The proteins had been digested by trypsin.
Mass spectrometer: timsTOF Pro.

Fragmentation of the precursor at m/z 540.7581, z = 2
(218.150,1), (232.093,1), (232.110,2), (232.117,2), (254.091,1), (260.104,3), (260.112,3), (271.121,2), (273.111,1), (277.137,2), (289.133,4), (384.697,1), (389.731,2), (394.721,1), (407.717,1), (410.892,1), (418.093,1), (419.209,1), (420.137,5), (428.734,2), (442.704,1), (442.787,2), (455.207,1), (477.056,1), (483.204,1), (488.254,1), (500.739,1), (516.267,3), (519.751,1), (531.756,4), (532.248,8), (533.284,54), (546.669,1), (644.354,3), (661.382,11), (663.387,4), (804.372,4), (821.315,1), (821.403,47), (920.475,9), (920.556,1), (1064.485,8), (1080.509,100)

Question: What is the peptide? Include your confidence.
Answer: C(cam)VC(cam)KPNFR, very strong, 99%

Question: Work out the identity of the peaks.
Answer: prec 1080.509, y4 533.284, y6 821.403, y5 661.382, y7 920.475, prec-NH3^2 532.248, b3 420.137, prec-H2O^2 531.756, int(C(cam)K) 289.133, y6-NH3 804.372, b2 260.104, y4-NH3 516.267, y5-NH3 644.354, a2 232.110, y3-NH3 419.209

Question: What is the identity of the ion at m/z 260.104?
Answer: At m/z 260.104: b2, corresponding to the first 2 residues (CV), charge 1+.